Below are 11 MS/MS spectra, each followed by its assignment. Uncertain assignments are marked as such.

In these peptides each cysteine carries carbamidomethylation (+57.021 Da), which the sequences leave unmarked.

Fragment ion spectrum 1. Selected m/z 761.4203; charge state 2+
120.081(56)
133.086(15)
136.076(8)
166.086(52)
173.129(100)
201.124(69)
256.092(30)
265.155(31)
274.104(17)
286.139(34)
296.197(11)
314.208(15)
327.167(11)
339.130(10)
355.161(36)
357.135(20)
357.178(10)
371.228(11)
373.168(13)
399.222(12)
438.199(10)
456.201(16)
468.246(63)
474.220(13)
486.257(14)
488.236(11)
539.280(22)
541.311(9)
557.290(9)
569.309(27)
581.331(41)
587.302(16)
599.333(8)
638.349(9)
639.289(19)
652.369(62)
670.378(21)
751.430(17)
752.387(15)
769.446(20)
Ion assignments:
y4: 488.236
y5: 587.302
b2: 201.124
b4: 371.228
y12-H2O^2: 652.369
a2: 173.129
Peptide call: ISGLLHRASVDPEK (confidence 25%)
Neutral mass: 1520.826 Da

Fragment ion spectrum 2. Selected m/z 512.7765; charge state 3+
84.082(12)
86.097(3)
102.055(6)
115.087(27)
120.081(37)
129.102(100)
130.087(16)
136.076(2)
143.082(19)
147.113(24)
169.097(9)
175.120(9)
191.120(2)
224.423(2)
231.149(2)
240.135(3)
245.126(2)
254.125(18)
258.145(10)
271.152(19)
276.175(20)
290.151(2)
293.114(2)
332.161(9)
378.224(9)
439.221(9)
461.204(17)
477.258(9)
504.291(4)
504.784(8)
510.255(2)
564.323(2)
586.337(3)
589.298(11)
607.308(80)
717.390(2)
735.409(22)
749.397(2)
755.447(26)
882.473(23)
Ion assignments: no assignments
Peptide call: not identified
Neutral mass: 1535.308 Da

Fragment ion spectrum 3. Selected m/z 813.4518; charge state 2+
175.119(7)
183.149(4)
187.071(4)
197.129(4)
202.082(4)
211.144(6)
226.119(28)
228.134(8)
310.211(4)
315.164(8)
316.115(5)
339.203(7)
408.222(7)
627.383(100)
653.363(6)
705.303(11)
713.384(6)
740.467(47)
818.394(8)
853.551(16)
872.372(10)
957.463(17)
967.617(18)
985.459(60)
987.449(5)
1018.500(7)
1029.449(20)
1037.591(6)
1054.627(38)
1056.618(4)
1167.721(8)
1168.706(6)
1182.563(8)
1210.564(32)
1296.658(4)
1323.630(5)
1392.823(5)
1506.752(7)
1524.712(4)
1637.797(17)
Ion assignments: no assignments
Peptide call: none found
Neutral mass: 1624.889 Da

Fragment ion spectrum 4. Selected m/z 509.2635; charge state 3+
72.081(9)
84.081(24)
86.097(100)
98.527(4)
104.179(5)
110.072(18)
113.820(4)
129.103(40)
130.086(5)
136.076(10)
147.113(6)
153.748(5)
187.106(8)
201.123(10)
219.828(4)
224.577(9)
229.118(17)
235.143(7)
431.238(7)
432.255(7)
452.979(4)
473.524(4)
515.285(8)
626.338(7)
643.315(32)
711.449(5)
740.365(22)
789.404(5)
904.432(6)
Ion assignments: no assignments
Peptide call: not identified
Neutral mass: 1524.769 Da

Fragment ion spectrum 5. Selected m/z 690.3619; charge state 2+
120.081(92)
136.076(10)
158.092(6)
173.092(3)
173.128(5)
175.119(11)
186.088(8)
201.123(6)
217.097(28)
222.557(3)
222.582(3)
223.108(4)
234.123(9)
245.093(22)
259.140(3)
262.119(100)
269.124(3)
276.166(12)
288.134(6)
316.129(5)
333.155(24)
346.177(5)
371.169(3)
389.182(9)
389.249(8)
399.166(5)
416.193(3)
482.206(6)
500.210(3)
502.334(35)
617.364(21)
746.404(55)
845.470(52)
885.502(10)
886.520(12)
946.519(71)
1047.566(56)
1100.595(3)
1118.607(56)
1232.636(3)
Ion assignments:
y1: 175.119
y8: 1118.607
y9: 1232.636
b2: 262.119
y1-NH3: 158.092
y5-H2O^2: 346.177
y8-H2O: 1100.595
b2-NH3: 245.093
a2: 234.123
imm(F): 120.081
imm(Y): 136.076
Peptide call: FNPRRYEELR (confidence 45%)
Neutral mass: 1378.709 Da

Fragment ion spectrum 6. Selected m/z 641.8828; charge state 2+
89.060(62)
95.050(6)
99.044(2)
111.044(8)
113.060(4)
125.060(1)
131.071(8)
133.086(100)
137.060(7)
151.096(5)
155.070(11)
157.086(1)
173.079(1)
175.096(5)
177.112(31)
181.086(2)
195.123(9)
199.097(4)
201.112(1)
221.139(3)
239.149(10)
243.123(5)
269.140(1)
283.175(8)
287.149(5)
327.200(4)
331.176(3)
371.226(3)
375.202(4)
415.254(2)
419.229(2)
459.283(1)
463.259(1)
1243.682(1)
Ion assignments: no assignments
Peptide call: unknown
Neutral mass: 1281.751 Da

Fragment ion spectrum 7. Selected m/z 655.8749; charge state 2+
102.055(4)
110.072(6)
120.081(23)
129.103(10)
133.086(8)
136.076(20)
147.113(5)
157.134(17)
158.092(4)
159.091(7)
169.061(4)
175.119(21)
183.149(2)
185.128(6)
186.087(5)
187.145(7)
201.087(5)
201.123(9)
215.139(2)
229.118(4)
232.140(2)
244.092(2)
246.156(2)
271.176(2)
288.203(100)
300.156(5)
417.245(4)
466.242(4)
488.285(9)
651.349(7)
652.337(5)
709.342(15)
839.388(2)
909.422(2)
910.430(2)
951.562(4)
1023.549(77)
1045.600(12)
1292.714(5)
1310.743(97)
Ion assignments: no assignments
Peptide call: no peptide assigned
Neutral mass: 1309.735 Da

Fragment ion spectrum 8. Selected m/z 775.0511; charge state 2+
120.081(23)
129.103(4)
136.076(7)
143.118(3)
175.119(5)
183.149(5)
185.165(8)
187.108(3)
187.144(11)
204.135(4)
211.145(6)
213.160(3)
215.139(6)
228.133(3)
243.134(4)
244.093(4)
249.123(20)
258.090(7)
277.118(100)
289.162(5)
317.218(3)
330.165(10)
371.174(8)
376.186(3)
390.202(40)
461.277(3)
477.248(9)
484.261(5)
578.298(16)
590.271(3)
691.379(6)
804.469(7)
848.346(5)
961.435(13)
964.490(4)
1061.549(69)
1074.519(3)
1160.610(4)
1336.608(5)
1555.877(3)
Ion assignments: no assignments
Peptide call: no reliable match
Neutral mass: 1548.088 Da

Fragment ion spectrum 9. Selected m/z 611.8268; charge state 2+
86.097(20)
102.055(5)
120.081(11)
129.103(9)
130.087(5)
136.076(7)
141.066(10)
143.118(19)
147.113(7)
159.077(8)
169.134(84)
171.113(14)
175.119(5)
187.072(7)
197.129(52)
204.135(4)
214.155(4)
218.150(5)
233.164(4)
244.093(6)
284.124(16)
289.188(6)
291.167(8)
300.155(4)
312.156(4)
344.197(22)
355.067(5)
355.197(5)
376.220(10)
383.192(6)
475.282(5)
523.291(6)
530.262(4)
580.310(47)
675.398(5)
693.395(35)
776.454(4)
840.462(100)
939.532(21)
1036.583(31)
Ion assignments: no assignments
Peptide call: unknown
Neutral mass: 1221.639 Da

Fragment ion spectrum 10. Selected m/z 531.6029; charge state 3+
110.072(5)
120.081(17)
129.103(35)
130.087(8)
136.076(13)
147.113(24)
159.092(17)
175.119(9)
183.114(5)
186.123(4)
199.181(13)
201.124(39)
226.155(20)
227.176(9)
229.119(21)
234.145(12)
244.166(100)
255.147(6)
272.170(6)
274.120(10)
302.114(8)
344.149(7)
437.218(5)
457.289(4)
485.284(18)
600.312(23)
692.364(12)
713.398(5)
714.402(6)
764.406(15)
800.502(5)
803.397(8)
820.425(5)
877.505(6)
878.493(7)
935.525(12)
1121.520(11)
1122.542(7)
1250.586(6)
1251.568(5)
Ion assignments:
y1: 147.113
y2: 244.166
b4: 485.284
y1-H2O: 129.103
y1-NH3: 130.087
y2-H2O: 226.155
b4-H2O^2: 234.145
imm(H): 110.072
imm(W): 159.092
Peptide call: KMKPEEADHWPPK (confidence 50%); else SLAEDVYNGMRIPK (confidence 5%)
More than one peptide fits the precursor and some of the fragments.
Neutral mass: 1591.787 Da

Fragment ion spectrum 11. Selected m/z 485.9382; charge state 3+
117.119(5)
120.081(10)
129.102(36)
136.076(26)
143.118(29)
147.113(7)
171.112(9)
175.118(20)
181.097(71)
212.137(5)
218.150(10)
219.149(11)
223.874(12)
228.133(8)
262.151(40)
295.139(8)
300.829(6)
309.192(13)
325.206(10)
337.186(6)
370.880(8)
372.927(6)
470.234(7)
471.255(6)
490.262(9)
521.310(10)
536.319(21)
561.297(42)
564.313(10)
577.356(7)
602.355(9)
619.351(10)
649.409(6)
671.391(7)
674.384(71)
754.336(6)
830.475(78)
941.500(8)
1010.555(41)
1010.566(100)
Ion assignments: no assignments
Peptide call: no peptide assigned
Neutral mass: 1454.793 Da

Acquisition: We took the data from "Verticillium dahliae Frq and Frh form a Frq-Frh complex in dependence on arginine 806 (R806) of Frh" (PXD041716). The analysed material came from Verticillium dahliae JR2. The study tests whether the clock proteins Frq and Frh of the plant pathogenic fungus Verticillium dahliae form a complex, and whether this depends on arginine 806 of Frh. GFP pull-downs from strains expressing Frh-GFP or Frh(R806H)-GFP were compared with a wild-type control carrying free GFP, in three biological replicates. Digestion enzyme: trypsin. The mass spectrometer used for acquisition was Q Exactive HF. Note that fragments of known charge are reported as if singly charged.